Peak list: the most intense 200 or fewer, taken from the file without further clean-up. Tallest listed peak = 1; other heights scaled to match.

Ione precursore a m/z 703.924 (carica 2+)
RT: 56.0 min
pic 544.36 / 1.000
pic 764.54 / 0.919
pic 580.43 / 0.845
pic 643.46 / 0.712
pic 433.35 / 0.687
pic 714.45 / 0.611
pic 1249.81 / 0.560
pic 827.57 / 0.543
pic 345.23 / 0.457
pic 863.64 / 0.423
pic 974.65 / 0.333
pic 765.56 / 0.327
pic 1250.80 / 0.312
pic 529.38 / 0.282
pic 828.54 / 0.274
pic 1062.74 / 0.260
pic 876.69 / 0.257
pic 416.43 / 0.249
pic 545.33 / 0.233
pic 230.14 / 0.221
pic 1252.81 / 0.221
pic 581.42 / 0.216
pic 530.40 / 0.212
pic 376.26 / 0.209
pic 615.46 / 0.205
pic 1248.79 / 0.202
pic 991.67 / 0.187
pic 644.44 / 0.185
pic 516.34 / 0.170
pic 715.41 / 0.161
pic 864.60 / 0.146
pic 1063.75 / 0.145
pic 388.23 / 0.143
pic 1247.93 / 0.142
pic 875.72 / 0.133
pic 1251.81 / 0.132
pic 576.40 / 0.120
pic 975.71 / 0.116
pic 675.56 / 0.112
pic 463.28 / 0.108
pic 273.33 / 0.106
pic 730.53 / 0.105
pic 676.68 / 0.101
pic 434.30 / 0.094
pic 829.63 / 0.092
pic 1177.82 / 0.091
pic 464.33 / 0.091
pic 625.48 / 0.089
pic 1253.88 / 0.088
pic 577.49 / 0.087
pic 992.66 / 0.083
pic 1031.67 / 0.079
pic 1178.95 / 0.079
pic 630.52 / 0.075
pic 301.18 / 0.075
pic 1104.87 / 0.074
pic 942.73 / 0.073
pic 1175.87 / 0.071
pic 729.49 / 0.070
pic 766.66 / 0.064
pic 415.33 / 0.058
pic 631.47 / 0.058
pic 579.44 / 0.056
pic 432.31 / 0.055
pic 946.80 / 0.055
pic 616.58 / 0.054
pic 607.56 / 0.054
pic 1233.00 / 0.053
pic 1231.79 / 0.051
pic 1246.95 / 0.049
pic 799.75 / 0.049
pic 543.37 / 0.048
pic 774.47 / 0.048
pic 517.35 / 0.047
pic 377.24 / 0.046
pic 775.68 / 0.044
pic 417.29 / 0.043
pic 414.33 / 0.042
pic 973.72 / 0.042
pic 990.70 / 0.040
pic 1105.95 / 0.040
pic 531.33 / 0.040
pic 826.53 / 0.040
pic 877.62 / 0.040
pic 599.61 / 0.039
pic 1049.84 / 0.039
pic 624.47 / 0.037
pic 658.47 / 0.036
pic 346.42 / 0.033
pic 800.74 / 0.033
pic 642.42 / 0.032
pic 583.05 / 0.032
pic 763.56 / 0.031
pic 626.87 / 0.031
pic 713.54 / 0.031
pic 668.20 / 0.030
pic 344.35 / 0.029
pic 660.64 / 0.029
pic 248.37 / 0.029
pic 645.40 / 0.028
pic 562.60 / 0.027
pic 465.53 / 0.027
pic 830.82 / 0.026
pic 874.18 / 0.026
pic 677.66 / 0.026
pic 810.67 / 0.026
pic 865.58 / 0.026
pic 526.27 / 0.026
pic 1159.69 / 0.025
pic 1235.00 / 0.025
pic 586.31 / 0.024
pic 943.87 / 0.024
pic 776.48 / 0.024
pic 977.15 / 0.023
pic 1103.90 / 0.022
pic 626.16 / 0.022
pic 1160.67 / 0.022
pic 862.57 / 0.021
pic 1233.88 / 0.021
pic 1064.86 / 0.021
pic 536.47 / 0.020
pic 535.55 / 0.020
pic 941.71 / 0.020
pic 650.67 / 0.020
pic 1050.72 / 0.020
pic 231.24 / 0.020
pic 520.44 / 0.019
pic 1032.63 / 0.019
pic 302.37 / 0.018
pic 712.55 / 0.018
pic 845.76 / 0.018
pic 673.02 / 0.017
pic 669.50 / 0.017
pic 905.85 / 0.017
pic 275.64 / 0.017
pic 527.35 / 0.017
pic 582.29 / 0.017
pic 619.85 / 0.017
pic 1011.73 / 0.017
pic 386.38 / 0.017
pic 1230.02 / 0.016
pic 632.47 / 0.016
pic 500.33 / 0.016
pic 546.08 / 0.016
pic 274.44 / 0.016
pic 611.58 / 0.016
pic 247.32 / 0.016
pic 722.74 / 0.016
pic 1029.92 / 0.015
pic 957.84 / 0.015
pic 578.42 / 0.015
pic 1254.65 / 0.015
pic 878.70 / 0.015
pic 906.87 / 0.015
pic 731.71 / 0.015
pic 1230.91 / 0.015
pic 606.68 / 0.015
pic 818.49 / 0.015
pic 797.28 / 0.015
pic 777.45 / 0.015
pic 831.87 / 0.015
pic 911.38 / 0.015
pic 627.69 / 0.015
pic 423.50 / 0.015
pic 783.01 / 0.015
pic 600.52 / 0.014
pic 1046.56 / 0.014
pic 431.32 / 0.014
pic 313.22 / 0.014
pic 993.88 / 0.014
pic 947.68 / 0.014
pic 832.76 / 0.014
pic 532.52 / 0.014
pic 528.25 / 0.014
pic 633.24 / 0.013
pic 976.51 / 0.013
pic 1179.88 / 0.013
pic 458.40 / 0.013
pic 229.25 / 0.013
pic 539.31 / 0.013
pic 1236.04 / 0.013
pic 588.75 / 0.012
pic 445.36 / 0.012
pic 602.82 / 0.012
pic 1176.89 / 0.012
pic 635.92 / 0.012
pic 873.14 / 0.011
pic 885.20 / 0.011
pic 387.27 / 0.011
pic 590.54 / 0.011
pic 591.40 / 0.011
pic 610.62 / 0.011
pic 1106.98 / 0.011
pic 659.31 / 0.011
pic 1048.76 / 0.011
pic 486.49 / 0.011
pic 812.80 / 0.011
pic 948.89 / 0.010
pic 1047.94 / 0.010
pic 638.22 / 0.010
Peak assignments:
345.23 b1
376.26 y1
377.24 y1 13C
388.23 a2
415.33 y2-H2O
416.43 b2 or y2-NH3
433.35 y2
434.30 y2 13C
516.34 a3
526.27 b3-H2O
544.36 b3
545.33 b3 13C
580.43 y3
581.42 y3 13C
615.46 a4
625.48 b4-H2O
643.46 b4
644.44 b4 13C
714.45 b5
715.41 b5 13C
764.54 y5
765.56 y5 13C
827.57 b6
828.54 b6 13C
863.64 y6
864.60 y6 13C
974.65 b7
975.71 b7 13C
991.67 y7
992.66 y7 13C
1031.67 b8
1032.63 b8 13C
1062.74 y8
1063.75 y8 13C
Suggested sequence: (+229.16)-DAQVALFGK(+229.16) (almost certain, 99%)
Modified residues: a TMT 6/10/11-plex tag on the N-terminus and a TMT 6/10/11-plex tag on K9 | Molecular formula: C59[13C]8H109N13[15N]2O17 | Theoretical neutral mass: 1405.8335 Da | Bond coverage: 8 of 8 | Measured neutral mass: 1405.833 Da | Residues whose order the peaks leave open: none

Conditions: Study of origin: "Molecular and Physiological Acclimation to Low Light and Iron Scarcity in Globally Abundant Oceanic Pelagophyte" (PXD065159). The biological source of the sample is Pelagomonas calceolata. The sample: strain: CCMP1756; material: cells; medium: Aquil synthetic seawater; mixed conditions: iron replete, deplete and resupply at high and low light, day and night, plus pooled reference; fraction: 4. Proteolytic enzyme: trypsin. Instrument and fragmentation method: LTQ Orbitrap Velos, CID. Fragment m/z values are accurate only to about 0.5.